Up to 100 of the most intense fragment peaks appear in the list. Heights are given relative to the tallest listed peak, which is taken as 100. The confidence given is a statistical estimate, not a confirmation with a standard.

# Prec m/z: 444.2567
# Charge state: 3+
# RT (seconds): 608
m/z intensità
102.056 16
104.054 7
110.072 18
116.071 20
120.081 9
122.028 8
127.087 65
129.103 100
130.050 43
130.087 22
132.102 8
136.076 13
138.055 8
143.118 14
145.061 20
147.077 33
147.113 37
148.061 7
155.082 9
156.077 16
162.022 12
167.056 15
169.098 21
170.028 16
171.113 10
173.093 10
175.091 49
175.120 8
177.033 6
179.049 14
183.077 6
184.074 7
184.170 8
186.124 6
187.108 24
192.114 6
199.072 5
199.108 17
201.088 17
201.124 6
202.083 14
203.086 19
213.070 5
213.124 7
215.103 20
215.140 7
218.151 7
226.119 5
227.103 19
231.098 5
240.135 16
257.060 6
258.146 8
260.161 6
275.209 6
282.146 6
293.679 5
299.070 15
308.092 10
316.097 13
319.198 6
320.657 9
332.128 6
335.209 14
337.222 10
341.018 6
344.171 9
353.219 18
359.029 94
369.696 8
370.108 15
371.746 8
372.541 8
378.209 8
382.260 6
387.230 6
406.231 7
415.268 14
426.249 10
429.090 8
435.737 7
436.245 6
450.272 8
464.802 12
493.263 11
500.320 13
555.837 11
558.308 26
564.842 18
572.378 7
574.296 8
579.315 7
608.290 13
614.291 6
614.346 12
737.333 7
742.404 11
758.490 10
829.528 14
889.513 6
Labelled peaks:
147.113	y1
275.209	y2
758.490	y7
829.528	y8
415.268	y8 2+
464.802	y9 2+
500.320	y10 2+
564.842	y11 2+
203.086	b2
332.128	b3
129.103	y1-H2O
130.087	y1-NH3
555.837	y11-H2O 2+
175.091	a2
102.056	immonium E
104.054	immonium M
Assignment: AMEAVAAQGKVKK
Assignment confidence: high, 99%
Mods: none
Molecular formula: C57H103N17O17S
Intensity explained: 25%
Bonds covered: 7 of 12
Source protein: Phosphoglycerate mutase 1 (Pgam1, Q9DBJ1)
Residues: 242-254
Protein's organism: Mus musculus

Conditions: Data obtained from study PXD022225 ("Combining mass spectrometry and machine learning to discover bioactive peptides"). The sample originates from Mus musculus. Peptidome map of seven metabolically active mouse tissues (liver, muscle, ileum, brain, pancreas, epididymal and subcutaneous fat) from four diabetes-research mouse groups: leptin receptor-deficient db/db versus db/+ on C57BL/KS, and C57BL/6J on low-fat versus high-fat diet, with 12 animals per group. The data were used to train a machine learning model that ranks candidate bioactive peptides, some of which were then tested for function. Sample details: material: liver; strain: C57BL/KS; genotype: Lepr db/+; health: lean control; time: age 15 weeks. Take into account that no protease digestion was applied to these peptides. Precursor fragmentation: HCD.